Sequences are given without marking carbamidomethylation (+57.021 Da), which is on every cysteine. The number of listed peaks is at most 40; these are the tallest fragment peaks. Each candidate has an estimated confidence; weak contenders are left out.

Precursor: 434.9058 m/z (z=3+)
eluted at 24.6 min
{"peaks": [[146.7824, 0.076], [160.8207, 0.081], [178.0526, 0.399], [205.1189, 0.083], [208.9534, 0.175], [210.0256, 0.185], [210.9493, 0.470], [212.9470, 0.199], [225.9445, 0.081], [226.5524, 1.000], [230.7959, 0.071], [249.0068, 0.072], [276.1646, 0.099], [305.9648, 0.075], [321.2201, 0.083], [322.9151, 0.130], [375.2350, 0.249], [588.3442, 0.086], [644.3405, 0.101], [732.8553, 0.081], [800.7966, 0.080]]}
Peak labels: 276.1646 (y(2) +TR), 375.2350 (y(3) +V), 588.3442 (y(5) +NV)
Proposed peptide: SDKIEAANVVTR
Conf.: strong, 90%
PTMs: none | Share of listed intensity explained: 11% | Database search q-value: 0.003 | Organism: Fervidobacterium islandicum | Residues the ladder does not order: S1-A7, N8-V9, T11-R12

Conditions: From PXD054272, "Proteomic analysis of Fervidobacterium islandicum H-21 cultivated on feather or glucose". The sample comes from Fervidobacterium islandicum. The study asks which enzymes the thermophilic anaerobe Fervidobacterium islandicum H-21 uses to degrade feather keratin. Cells were grown with chicken feather or glucose as sole carbon source, and the cellular proteome and exoproteome were compared by label-free shotgun proteomics. Bead-beating protein extraction, short SDS-PAGE migration, single-band excision, cysteine alkylation, trypsin digestion; data-dependent LC-MS/MS on an Orbitrap Exploris 480; spectral-count quantification. Sample details: strain: H-21; genome: CP126499. Cleavage enzyme: trypsin. Instrument used: Orbitrap Exploris 480.